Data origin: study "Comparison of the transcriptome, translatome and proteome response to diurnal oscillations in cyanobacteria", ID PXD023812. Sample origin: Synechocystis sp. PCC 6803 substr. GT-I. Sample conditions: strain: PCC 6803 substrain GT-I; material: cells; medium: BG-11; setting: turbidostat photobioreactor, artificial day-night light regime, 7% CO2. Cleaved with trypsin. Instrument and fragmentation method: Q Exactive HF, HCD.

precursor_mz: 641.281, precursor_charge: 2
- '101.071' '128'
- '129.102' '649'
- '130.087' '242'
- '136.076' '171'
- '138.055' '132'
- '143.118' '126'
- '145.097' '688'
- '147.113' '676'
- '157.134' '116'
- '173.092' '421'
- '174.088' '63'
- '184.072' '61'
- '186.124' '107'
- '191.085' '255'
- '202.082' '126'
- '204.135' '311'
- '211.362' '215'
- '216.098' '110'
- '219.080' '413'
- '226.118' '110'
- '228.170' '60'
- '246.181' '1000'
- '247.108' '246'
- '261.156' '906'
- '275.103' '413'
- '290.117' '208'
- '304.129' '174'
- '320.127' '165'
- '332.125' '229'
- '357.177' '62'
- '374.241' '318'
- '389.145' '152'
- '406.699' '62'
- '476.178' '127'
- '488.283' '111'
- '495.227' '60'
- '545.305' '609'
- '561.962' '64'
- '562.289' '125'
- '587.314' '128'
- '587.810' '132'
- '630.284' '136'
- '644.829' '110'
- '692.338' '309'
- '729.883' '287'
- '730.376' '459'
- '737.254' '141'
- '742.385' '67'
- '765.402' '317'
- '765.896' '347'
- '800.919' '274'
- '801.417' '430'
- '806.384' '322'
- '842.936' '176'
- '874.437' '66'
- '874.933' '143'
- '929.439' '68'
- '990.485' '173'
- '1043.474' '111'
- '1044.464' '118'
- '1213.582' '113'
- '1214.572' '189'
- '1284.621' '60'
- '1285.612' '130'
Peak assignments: y1 +K 147.11; y2 +G 204.14; y3 +G 261.16; y4 +L 374.24; y5 +N 488.28; y6 +G 545.31; y7 +M(+15.99) 692.34; y8 +N 806.38; b2 +(-17.03)-QY 275.10; b3 +G 332.13; b4 +G 389.15; b5 +S 476.18; b7 +NM(+15.99) 737.25; y1-H2O 129.10; y1-NH3 130.09; y2-H2O 186.12; y8-CH4SO 742.39; y11-H2O^2 495.23; a2 247.11; a3 304.13; GGS-H2O internal 184.07; GGS internal 202.08; Q immonium 101.07; Y immonium 136.08
Likeliest peptide: (-17.03)-QYGGSNM(+15.99)GNLGGK, 99%
Chemical formula: C52H80N16O20S; Theoretical neutral mass: 1280.5456 Da; Bond coverage: 11 of 12; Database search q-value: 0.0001; Protein's organism: Synechocystis sp.; Measured neutral mass: 1280.547 Da